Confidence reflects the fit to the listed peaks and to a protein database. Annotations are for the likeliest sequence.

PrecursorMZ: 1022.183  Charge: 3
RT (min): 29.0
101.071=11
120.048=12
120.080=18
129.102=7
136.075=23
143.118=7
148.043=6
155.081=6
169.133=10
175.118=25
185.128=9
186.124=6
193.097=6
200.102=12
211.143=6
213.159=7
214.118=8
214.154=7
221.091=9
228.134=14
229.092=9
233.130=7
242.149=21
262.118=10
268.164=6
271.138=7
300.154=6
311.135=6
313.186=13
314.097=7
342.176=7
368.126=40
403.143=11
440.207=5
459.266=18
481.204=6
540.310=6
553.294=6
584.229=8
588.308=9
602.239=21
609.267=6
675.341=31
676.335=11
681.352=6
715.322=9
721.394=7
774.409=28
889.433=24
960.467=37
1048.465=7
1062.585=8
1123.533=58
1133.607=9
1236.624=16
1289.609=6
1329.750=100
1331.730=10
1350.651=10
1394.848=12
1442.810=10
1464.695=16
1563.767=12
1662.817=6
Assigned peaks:
- 175.118: y1
- 459.266: y4
- 588.308: y5
- 675.341: y6
- 774.409: y7
- 889.433: y8
- 960.467: y9
- 1123.533: y10
- 1236.624: y11
- 1350.651: y12
- 1464.695: y13
- 1563.767: y14
- 1662.817: y15
- 221.091: b2
- 368.126: b3
- 481.204: b4
- 609.267: b6
- 1048.465: b11
- 1289.609: b13
- 1133.607: y21-H2O 2+
- 193.097: a2
- 155.081: internal GP
- 185.128: internal AL
- 186.124: internal VN-CO
- 213.159: internal IV
- 214.118: internal VN
- 214.154: internal LQ-CO
- 228.134: internal NL
- 229.092: internal NN
- 242.149: internal LQ
- 268.164: internal PVA
- 313.186: internal ALQ
- 342.176: internal NNL
- 101.071: imm. Q
- 136.075: imm. Y
Rank 1: GYM[Oxidation]IGADGPVALQIVVNNLYADVSEGNLR (prob. 0.99)
Chemical formula: C134H214N36O44S; Theoretical neutral mass: 3063.5335 Da; Cleavages seen: 19 of 28

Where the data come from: Protein cleavage by trypsin. Instrument and fragmentation method: Q Exactive HF, HCD.